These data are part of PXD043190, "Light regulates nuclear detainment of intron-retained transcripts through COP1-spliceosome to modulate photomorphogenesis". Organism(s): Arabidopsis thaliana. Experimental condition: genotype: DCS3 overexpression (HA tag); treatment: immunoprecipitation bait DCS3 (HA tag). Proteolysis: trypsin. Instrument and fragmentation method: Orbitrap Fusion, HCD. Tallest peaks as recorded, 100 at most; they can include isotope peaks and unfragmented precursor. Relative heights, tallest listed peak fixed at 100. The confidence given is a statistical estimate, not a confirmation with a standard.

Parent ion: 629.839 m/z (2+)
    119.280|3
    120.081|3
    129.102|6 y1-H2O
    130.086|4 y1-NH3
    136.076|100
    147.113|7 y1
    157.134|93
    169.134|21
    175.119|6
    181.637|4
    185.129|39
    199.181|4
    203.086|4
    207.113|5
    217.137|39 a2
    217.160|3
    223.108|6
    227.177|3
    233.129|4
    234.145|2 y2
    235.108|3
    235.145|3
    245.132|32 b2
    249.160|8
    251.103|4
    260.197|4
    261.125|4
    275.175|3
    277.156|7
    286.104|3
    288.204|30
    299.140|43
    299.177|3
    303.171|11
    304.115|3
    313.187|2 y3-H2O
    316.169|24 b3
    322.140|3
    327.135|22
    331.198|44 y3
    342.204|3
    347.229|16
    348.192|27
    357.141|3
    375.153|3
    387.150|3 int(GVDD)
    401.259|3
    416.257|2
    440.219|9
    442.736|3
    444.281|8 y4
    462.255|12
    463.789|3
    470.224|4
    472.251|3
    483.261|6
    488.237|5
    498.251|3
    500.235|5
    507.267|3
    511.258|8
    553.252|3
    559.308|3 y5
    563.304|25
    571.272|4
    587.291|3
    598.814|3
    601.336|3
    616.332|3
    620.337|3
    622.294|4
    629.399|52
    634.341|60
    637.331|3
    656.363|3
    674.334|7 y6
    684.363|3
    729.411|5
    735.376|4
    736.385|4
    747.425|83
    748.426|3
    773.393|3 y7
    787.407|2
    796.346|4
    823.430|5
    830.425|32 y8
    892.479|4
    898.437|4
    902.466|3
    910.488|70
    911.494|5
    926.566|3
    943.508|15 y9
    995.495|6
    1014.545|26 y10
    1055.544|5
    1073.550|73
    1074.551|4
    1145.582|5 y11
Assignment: IMAIGVDDIPSK - 99%
Mods: none | Formula: C55H95N13O18S | Matched intensity: 20% | Bond coverage: 11 of 11 | Measured neutral mass: 1257.663 Da | Specificity: one end was not made by the enzyme
Probable co-eluting peptide: AIYYLATDSLK/2 at m/z 629.34, with 185.13 [b2]; 260.20 [y2]; 347.23 [y3]; 348.19 [b3]; 462.26 [y4]; 511.26 [b4]; 563.30 [y5]; 634.34 [y6]; 747.43 [y7]; 910.49 [y8]; 1073.55 [y9]